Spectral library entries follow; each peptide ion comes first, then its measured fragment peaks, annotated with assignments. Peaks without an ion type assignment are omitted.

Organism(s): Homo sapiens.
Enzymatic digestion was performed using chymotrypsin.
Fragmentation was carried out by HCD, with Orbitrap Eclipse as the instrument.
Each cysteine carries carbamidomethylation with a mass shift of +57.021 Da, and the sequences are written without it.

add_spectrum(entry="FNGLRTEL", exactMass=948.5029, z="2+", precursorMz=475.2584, m_z=np.array([818.414, 802.440, 801.389, 790.421, 785.415, 784.424, 688.399, 672.341, 631.377, 571.299, 518.294, 387.202, 262.119, 245.092, 243.134, 234.124, 132.102, 120.081]), abundance=np.array([50, 617, 87, 35, 279, 32, 836, 61, 88, 31, 145, 74, 91, 117, 47, 50, 91, 1000]), assignment=["b7", "y7", "b7-17", "a7", "y7-17", "y7-18", "y6", "b6-17", "y5", "b5-17", "y4", "internal RTE", "b2", "b2-17", "y2-18", "a2", "y1", "imm(F)"])
Confidence: confident, 99%

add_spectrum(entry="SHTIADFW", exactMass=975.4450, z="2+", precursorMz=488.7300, m_z=np.array([772.364, 754.351, 744.371, 625.294, 607.285, 510.268, 492.257, 439.230, 421.219, 352.165, 326.147, 308.136, 225.098, 215.139, 205.097, 197.104, 159.092, 120.081]), abundance=np.array([194, 173, 135, 774, 275, 168, 86, 172, 218, 155, 505, 229, 719, 88, 1000, 79, 637, 796]), assignment=["b7", "b7-18", "a7", "b6", "b6-18", "b5", "b5-18", "b4", "b4-18", "y2", "b3", "b3-18", "b2", "internal TI", "y1", "a2", "imm(W)", "imm(F)"])
Confidence: confident, 99%

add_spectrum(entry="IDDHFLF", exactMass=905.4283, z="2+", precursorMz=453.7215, m_z=np.array([793.351, 741.357, 713.363, 628.273, 610.264, 600.278, 563.297, 515.189, 513.246, 481.205, 400.162, 368.121, 285.135, 279.171, 261.160, 257.140, 253.093, 229.118, 225.098, 201.123, 166.086, 120.081]), abundance=np.array([166, 94, 54, 830, 79, 505, 60, 881, 76, 430, 263, 1000, 126, 57, 58, 51, 214, 56, 70, 113, 625, 822]), assignment=["y6", "b6", "a6", "b5", "b5-18", "a5", "y4", "internal DDHF", "internal DHFL", "b4", "internal DHF", "internal DDH", "internal HF", "y2", "y2-18", "internal HF-28", "internal DH", "b2", "internal DH-28", "a2", "y1", "imm(F)"])
Confidence: confident, 99%